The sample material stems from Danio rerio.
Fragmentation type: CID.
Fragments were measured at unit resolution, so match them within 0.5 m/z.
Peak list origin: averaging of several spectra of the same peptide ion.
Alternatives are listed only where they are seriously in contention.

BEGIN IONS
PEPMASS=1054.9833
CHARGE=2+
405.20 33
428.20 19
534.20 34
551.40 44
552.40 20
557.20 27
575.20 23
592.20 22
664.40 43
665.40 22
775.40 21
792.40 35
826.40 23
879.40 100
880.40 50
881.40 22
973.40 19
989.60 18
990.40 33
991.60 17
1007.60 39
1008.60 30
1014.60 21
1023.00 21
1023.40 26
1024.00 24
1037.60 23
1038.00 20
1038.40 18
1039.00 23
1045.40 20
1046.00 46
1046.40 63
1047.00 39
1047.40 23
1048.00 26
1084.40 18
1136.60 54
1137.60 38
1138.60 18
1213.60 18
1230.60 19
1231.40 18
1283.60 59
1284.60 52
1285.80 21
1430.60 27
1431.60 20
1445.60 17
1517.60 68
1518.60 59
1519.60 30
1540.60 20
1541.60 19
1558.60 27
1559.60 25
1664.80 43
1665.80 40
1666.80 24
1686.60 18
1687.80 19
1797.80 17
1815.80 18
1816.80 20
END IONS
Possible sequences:
1. GSSNVFSM[Oxidation]FEQSQIQEFK (99%)
Monoisotopic mass: 2107.9521 Da
Share of listed intensity explained: 64%
Marked peaks:
428.20  b_5-NH3
551.40  y_4
552.40  y_4 13C
575.20  b_6-NH3
592.20  b_6
664.40  y_5
665.40  y_5 13C
775.40  y_6-NH3
792.40  y_6
826.40  b_8
879.40  y_7
880.40  y_7 13C
973.40  b_9
1007.60  y_8
1008.60  y_8 13C
1046.00  precursor-H2O++
1084.40  b_10-H2O
1136.60  y_9
1137.60  y_9 13C
1213.60  b_11-NH3
1230.60  b_11
1283.60  y_10
1284.60  y_10 13C
1430.60  y_11
1431.60  y_11 13C
1445.60  b_13
1517.60  y_12
1518.60  y_12 13C
1540.60  b_14-H2O
1558.60  b_14
1559.60  b_14 13C
1664.80  y_13
1665.80  y_13 13C
1686.60  b_15
1797.80  b_16-H2O
1815.80  b_16
1816.80  b_16 13C